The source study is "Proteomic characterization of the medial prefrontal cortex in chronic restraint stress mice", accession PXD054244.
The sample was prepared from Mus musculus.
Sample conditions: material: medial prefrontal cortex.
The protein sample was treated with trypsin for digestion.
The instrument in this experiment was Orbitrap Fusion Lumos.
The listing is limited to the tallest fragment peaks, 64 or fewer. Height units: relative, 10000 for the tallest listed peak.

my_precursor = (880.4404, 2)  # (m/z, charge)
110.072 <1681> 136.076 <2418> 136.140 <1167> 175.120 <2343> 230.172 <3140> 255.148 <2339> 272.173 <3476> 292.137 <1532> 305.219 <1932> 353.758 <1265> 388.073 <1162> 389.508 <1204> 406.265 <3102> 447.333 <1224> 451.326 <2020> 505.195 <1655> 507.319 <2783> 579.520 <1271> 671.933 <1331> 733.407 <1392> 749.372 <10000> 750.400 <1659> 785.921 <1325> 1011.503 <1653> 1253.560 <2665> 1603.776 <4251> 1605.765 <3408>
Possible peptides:
1. [TMTpro]-TTPEYDYQWPR (0.99)
Modified residues: a TMTpro tag on the N-terminus
Chemical formula: C75[13C]7H115N17[15N]2O24
Monoisotopic mass: 1758.8538 Da
Precursor mass error: +7.1 ppm
Bond coverage: 6 of 10
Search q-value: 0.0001
Protein match: Phosphorylase b kinase regulatory subunit alpha, liver isoform (Phka2, Q8BWJ3)
Protein positions: 742-752
Species: Mus musculus
Labelled peaks: 136.08 is Imm-Y, 175.12 is y(1), 255.15 is y(2)-NH3, 272.17 is y(2), 305.22 is intact tag, 406.27 is b(1), 505.20 is int(PEYD), 507.32 is b(2), 733.41 is b(4), 749.37 is y(5), 1011.50 is b(6), 1253.56 is y(9)